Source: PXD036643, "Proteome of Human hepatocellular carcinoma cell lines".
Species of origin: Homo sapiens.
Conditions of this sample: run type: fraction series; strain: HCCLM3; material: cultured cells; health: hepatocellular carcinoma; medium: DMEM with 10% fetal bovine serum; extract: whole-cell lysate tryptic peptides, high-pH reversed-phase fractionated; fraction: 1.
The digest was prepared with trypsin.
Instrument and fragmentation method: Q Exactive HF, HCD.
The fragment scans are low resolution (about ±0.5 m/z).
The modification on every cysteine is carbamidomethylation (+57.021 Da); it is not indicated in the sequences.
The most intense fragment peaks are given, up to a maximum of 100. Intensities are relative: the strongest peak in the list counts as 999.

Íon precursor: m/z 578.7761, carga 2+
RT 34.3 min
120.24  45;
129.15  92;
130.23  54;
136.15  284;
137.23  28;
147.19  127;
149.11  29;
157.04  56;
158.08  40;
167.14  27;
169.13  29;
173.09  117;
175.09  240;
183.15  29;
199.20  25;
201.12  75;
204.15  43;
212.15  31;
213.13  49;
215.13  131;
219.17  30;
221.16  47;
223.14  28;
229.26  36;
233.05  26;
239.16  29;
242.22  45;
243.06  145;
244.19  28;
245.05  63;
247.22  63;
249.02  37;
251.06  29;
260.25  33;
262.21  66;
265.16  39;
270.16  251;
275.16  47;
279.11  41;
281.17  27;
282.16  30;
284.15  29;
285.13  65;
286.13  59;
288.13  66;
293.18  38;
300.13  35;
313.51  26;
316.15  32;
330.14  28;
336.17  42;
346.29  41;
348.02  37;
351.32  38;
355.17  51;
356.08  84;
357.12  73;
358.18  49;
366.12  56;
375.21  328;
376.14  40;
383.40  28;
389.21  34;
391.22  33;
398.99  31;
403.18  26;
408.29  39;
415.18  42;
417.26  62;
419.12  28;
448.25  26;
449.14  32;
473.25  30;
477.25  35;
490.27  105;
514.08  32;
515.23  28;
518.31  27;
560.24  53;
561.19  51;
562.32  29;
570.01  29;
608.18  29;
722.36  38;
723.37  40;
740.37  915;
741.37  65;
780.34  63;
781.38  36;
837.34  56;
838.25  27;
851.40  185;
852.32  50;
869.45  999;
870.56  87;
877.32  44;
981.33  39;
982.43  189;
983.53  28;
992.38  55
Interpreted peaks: 262.21 = y2 | 375.21 = y3 | 490.27 = y4 | 740.37 = y6 | 869.45 = y7 | 288.13 = b3 | 417.26 = b4 | 473.25 = y4-17 | 560.24 = y5-17 | 722.36 = y6-18 | 723.37 = y6-17 | 851.40 = y7-18 | 270.16 = b3-18 | 147.19 = a2 | 260.25 = a3 | 389.21 = a4 | 175.09 = b2 or y1 | 982.43 = b9 or y8 | 136.15 = imm. Y | 376.14 = y3 13C | 741.37 = y6 13C | 870.56 = y7 13C
Rank 1: SSIEYSDLSR
Reliability: 99%
Chemical formula: C48H77N13O20
Theoretical neutral mass: 1155.5408 Da
Precursor error: -2.7 ppm
Explained intensity: 55%
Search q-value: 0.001
Observed mass: 1155.538 Da
Peptide ends: one end was not made by the enzyme
Residues the ladder does not order: S1-I3, Y5-S6, S9-R10